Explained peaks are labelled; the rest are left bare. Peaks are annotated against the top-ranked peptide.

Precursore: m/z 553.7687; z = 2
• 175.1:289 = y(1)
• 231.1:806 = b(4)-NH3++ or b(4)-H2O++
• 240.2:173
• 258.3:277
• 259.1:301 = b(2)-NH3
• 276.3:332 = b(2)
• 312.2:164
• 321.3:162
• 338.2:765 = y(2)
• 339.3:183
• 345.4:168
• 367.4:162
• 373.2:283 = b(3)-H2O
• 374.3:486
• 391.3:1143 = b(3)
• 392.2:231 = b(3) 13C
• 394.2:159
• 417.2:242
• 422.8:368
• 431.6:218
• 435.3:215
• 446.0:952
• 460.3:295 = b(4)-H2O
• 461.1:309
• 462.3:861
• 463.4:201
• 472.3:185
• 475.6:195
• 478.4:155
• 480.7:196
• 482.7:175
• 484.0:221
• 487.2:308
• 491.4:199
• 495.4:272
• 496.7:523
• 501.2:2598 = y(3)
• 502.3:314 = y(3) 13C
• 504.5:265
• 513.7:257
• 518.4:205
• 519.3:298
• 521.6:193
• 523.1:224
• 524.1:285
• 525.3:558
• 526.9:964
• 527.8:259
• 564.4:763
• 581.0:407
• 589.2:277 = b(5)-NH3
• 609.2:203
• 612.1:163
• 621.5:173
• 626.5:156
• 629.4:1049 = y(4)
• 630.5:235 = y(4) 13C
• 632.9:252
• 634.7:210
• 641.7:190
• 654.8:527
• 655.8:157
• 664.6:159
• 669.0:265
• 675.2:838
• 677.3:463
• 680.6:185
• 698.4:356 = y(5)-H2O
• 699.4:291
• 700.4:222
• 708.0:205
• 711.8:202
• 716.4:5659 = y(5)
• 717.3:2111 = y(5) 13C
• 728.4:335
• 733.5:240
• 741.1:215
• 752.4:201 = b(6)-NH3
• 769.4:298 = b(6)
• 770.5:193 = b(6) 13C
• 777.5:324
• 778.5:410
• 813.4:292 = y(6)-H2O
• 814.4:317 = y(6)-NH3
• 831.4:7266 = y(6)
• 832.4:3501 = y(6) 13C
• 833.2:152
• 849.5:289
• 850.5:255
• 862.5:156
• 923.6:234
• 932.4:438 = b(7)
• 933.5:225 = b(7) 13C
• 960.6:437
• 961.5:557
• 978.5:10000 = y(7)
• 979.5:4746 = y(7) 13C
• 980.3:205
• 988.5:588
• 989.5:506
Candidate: KFDSQYYR - secure, 99%
Modifications: none
Formula: C51H71N13O15
Matched intensity: 67%
Cleavages seen: 7 of 7
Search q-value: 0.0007
From protein: SPRY domain-containing SOCS box protein (S5RAK9)
Precursor neutral mass: 1105.523 Da
Order not shown by the fragments: none

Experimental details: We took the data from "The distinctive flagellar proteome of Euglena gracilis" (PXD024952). The sample analysed here came from Euglena gracilis. Recorded for this sample: strain: Z1; medium: Hutner's medium; material: flagellar fraction. Peptides were generated by digestion with trypsin. MS2 spectra: CID, acquired on LTQ Orbitrap Velos. MS2 resolution: low (0.5 m/z tolerance).